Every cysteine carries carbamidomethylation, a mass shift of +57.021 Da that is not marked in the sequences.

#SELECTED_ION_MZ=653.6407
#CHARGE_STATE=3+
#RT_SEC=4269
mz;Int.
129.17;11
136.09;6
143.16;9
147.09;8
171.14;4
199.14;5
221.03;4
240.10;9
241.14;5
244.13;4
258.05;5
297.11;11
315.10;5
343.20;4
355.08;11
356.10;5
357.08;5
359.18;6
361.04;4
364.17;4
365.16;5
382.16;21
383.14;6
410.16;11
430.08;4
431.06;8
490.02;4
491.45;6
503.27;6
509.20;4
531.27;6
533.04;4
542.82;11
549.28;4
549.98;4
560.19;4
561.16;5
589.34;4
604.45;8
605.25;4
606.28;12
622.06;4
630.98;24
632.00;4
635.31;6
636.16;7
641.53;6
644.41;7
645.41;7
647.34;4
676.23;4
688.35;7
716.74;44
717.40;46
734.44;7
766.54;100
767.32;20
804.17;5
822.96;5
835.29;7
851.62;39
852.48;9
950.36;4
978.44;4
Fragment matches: 606.28 -> y5, 734.44 -> y6, 835.29 -> y7, 630.98 -> y10++, 688.35 -> y11++, 716.74 -> y12++, 766.54 -> y13++, 822.96 -> y14++, 851.62 -> y15++, 258.05 -> b2, 315.10 -> b3, 240.10 -> b2-H2O, 297.11 -> b3-H2O, 410.16 -> b4-H2O, 604.45 -> b11-H2O++, 136.09 -> immonium Y
Peptide matches: {"EQGIVGDYDFTKSESQR": "near certain, 99%"}
Modifications: none
Precursor error: -0.8 ppm
Explained intensity: 48%
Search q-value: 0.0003
Protein: Serine/threonine-protein kinase 31 (Stk31, Q99MW1)
Protein positions: 867-883
Taxon: Mus musculus
Observed mass: 1957.900 Da
Order not fixed by the main ion series: E1-Q2, Y8-F10, S13-R17

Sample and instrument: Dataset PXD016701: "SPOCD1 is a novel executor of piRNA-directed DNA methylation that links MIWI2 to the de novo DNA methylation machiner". The specimen is from Mus musculus. Sample details: material: foetal testis; time: embryonic day 16.5; genotype: wild type; treatment: benzonase; extract: anti-HA immunoprecipitation. Cleaved with trypsin. The mass spectrometer used was Orbitrap Fusion Lumos, with HCD as the fragmentation method. Fragment tolerance: 0.5 m/z.